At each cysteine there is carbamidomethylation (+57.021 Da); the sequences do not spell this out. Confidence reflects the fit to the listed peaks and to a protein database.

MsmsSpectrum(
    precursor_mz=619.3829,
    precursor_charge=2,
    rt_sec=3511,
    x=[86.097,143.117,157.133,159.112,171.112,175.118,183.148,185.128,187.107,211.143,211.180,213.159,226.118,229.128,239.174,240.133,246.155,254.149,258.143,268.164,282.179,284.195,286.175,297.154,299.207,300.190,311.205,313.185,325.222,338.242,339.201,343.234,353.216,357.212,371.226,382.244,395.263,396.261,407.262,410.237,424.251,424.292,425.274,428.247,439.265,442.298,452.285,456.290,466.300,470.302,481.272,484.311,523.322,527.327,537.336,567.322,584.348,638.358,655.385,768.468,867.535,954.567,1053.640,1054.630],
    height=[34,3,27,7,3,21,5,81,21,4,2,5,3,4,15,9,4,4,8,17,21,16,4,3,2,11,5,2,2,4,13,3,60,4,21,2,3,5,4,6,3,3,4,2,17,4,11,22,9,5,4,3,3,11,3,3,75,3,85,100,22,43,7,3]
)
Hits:
1. LAVSVIAGAPIAR: 99%
PTMs: none
Formula: C56H100N16O15
Calculated mass: 1236.7554 Da
Bonds covered: 10 of 12
Precursor neutral mass: 1236.751 Da
Assigned peaks:
86.10: immonium L/I
143.12: internal AV-CO
157.13: a(2)
159.11: internal VS-CO
171.11: internal AV
175.12: y(1)
183.15: internal PI-CO
185.13: b(2)
187.11: internal VS
211.14: internal PI
213.16: internal VI
226.12: internal GAP
229.13: y(2)-NH3
240.13: internal AVS-H2O
246.16: y(2)
258.14: internal AVS
268.16: internal VSV-H2O
282.18: internal API
284.20: b(3)
286.18: internal VSV
297.15: internal AGAP
300.19: internal SVI
313.19: internal IAGA
339.20: internal GAPI
343.23: a(4)
353.22: b(4)-H2O
357.21: internal AVSV
371.23: b(4)
439.27: y(4)-NH3
452.29: b(5)-H2O
456.29: y(4)
527.33: y(5)
567.32: y(6)-NH3
584.35: y(6)
638.36: y(7)-NH3
655.39: y(7)
768.47: y(8)
867.54: y(9)
954.57: y(10)
1053.64: y(11)

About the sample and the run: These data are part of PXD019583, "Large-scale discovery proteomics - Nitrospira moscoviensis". The sample was sourced from Nitrospira moscoviensis. Experimental condition: run type: fraction series; strain: M-1; genome: NZ_CP011801.1; material: cells; medium: NOB mineral salts medium with nitrite; setting: membrane bioreactor, steady state; extract: soluble protein fraction, high pH reversed-phase fractionated; fraction: high pH fraction 7. The enzyme used for digestion was trypsin. The spectra were recorded on Q Exactive.